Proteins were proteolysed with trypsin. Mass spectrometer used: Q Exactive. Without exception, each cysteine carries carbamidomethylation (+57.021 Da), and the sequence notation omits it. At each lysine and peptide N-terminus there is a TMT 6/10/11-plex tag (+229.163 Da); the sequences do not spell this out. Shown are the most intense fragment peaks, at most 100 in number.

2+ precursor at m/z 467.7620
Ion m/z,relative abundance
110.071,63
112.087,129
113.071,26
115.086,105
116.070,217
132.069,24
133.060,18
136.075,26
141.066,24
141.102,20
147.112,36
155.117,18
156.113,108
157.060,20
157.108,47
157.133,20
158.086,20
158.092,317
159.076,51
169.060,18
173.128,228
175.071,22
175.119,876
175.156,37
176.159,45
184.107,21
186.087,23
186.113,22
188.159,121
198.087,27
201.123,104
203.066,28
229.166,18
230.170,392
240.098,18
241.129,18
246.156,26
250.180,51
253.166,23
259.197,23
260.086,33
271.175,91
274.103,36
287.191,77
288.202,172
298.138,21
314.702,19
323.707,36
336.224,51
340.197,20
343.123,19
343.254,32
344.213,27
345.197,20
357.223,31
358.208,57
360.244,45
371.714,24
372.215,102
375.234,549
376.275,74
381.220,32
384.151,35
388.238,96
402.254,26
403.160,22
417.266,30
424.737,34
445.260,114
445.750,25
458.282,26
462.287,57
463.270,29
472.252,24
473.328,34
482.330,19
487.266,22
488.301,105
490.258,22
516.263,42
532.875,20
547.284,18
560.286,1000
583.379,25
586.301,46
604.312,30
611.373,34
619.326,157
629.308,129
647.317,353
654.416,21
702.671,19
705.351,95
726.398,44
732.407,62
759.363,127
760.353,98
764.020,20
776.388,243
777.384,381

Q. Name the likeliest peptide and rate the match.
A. GTGDSLR, 0.99

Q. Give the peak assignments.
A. y1 175.119 | y2 288.202 | y3 375.234 | y4 490.258 | y5 547.284 | b1 287.191 | b2 388.238 | b3 445.260 | b4 560.286 | b5 647.317 | y1-H2O 157.108 | y1-NH3 158.092 | y2-NH3 271.175 | y3-H2O 357.223 | y3-NH3 358.208 | y4-H2O 472.252 | b5-H2O 629.308 | a1 259.197 | a2 360.244 | a3 417.266 | a5 619.326 | int(TG-H2O) 141.066 | int(TG) 159.076 | int(SL-CO) 173.128 | int(DS-CO) 175.071 | int(SL) 201.123 | int(DS) 203.066 | int(GDS) 260.086 | int(TGD) 274.103 | imm. R-NH3 112.087 | intact tag 230.170

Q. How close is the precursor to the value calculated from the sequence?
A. Theoretical m/z 467.7614; mass error +1.3 ppm.